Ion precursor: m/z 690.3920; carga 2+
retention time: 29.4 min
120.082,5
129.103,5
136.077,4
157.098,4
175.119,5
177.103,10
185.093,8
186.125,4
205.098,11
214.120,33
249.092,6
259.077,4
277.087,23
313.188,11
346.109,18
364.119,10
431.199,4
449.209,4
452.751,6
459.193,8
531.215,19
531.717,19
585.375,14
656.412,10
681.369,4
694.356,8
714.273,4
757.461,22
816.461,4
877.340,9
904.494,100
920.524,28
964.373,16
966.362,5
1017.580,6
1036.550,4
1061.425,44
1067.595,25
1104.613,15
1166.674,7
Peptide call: VNVFYTAPTVIR
Probability correct: 99%
Mods: none; Formula: C65H102N16O17; Theoretical neutral mass: 1378.7609 Da; Error: +6.2 ppm; From protein: Acetyl-coenzyme A synthetase (acs, A0A4P6HJB5); Location: 361-372; Neutral mass: 1378.769 Da; Order not shown by the fragments: V1-N2, P8-I11
Peak assignments: 120.082: immonium F, 136.077: immonium Y, 175.119: y1, 186.125: a2, 214.120: b2, 313.188: b3, 585.375: y5, 656.412: y6, 757.461: y7, 920.524: y8, 1067.595: y9
Apparently also in the isolation window: M(+15.99)ESIPISVEGFR (2+, m/z 690.85): 277.087: b2, 364.119: b3, 694.356: y6, 904.494: y8, 1017.580: y9, 1104.613: y10

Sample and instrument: Sample details: material: cells; genotype: wild type; treatment: electron donor: ethanol; dose: 20 mM; medium: sulfate basal medium with cobalt and vitamin B12; time: mid-exponential phase. enzyme=trypsin. Which instrument and fragmentation? Orbitrap Exploris 480 and HCD.